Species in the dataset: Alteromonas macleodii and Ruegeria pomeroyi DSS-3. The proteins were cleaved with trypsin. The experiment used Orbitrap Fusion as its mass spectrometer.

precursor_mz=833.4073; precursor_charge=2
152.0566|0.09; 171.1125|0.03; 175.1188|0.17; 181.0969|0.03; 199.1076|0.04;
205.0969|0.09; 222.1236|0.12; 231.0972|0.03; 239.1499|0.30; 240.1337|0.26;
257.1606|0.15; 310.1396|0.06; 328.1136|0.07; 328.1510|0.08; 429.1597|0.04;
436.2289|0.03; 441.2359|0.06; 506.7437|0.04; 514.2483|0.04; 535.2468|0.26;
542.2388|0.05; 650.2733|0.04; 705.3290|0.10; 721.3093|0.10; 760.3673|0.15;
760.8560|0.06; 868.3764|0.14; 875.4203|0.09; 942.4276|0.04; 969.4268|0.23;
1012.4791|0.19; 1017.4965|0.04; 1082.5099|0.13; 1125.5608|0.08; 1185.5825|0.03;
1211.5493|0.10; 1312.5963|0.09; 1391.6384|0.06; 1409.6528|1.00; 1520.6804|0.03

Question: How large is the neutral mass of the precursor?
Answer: Computed: 1664.800 Da. Method: (m/z − 1.00728) × 2.

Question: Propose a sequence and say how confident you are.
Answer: KQPTELTFADSTGDR
P(correct): 0.99
Other contenders: none

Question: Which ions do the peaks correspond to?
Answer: 1409.65 (y13) | 239.15 (b2-H2O) | 535.25 (y5) | 240.13 (b2-NH3) | 969.43 (y9) | 175.12 (y1) | 257.16 (b2) | 868.38 (y8) | 1082.51 (y10) | 721.31 (y7) | 705.33 (y13^2) | 1211.55 (y11) | 1312.60 (y12) | 328.15 (int. PTE) | 310.14 (int. PTE-H2O) | 1391.64 (y13-H2O) | 441.24 (int. PTEL) | 650.27 (y6) | 199.11 (int. PT) | 171.11 (int. PT-CO) | 1520.68 (y14-NH3) | 231.10 (int. TE) | 181.10 (int. PT-H2O)